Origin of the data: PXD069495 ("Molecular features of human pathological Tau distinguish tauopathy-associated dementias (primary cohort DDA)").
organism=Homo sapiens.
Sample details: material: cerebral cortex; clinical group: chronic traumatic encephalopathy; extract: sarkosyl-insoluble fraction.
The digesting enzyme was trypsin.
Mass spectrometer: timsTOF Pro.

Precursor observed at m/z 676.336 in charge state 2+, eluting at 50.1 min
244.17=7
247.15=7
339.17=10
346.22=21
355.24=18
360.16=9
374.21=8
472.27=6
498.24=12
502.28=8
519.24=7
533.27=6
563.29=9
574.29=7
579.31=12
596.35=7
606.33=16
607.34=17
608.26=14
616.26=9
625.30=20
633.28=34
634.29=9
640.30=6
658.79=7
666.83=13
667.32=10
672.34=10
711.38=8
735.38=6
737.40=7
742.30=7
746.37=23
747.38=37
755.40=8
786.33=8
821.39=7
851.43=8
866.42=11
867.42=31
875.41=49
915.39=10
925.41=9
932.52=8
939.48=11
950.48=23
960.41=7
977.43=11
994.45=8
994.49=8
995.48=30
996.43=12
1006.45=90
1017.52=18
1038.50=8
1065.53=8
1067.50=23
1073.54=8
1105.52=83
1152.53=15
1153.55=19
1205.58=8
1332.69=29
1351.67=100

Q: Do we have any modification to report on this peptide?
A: No.

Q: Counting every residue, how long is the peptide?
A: The peptide has 11 residues.

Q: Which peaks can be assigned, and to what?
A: 519.24 [y4], 633.28 [y5], 746.37 [y6], 875.41 [y7], 1006.45 [y8], 1105.52 [y9], 247.15 [b2], 346.22 [b3], 616.26 [y5-NH3], 667.32 [precursor-H2O(2+)]

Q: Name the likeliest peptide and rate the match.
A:
  FVVMEINNEEK	almost certain

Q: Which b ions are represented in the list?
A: b2 and b3.

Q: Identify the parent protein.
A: WD repeat and FYVE domain-containing protein 3 (WDFY3, Q8IZQ1), residues 1603 to 1613.